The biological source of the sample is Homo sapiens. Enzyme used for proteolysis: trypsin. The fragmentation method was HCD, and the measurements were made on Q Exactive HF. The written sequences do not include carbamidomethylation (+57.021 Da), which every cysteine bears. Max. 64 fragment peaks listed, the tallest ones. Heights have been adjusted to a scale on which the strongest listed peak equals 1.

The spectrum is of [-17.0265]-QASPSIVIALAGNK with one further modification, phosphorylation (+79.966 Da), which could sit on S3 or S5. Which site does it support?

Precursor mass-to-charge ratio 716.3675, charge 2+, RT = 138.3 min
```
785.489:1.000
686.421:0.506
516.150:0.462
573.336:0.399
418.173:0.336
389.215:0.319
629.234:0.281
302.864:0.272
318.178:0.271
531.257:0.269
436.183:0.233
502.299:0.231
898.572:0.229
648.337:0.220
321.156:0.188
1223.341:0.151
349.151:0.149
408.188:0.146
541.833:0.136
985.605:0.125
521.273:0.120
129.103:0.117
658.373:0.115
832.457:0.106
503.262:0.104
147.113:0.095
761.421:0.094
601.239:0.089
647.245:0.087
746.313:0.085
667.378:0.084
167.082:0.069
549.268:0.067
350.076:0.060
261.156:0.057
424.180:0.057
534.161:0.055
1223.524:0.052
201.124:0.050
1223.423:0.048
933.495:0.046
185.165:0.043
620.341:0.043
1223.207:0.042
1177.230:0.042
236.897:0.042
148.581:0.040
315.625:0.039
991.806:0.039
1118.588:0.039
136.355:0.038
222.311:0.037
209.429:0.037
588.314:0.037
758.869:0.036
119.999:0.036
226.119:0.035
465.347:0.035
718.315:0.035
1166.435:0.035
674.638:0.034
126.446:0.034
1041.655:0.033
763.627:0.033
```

The evidence from b3 at 350.076, y11++ at 541.833 and y10 at 985.605 fits S3 and not S5. Localized to S3: [-17.0265]-QAS[+79.9663]PSIVIALAGNK.

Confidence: near certain, 99%
Ion assignments: y8 785.489, y7 686.421, b5-H2O 516.150, y6 573.336, y4 389.215, b6-H2O 629.234, y3 318.178, b5-H3PO4 436.183, y5 502.299, y9 898.572, b7-H3PO4 648.337, b4-H3PO4 349.151, y11++ 541.833, y10 985.605, y1-H2O 129.103, b9-H3PO4 832.457, y1 147.113, b8-H3PO4 761.421, b6 647.245, b7 746.313, parent-H3PO4++ 667.378, b6-H3PO4 549.268, b3 350.076, y2 261.156, b5 534.161, int SI 201.124, a7 718.315